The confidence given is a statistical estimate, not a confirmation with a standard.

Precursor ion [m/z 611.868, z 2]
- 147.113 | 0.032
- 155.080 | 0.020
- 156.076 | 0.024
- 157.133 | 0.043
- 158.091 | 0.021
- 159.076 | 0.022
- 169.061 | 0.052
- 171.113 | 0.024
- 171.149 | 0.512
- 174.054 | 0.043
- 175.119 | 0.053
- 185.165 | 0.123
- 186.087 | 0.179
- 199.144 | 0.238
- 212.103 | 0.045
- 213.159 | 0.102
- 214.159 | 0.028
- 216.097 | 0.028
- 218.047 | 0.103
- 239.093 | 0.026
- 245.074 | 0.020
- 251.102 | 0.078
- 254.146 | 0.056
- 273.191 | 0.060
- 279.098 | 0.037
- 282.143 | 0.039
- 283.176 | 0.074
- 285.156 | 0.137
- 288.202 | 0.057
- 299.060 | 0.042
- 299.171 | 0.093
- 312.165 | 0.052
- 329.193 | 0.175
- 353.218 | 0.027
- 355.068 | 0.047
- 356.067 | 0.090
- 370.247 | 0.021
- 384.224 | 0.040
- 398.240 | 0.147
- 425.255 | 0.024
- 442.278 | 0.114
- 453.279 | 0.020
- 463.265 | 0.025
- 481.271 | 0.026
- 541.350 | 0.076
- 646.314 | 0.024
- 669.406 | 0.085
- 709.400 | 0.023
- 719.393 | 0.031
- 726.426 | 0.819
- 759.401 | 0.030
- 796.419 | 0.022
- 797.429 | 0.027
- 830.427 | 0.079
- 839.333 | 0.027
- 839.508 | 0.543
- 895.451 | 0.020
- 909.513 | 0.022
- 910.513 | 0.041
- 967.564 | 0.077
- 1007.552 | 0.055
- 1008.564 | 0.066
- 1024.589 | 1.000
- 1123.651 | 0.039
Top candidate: LNPKTINPGLR [90%]
Elemental formula: C54H95N17O15; Explained intensity: 6%; Bond coverage: 5 of 10; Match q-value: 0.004; From protein: Isoform 4 of PACRG-like protein (PACRGL, Q8N7B6-4); Order not shown by the fragments: L1-K4, I6-N7, P8-G9
Fragment annotation: 175.119 [y1], 288.202 [y2], 442.278 [y4], 669.406 [y6], 453.279 [b4], 158.091 [y1-NH3], 425.255 [y4-NH3]

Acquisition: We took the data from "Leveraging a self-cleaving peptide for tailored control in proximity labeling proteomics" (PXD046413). The sample is from Homo sapiens. Experimental condition: material: cells; extract: streptavidin pull-down of biotinylated proteins. Peptides were produced with trypsin as the protease. Instrument = Q Exactive HF. Fragment m/z values are singly charged equivalents where a charge could be assigned, and as recorded otherwise.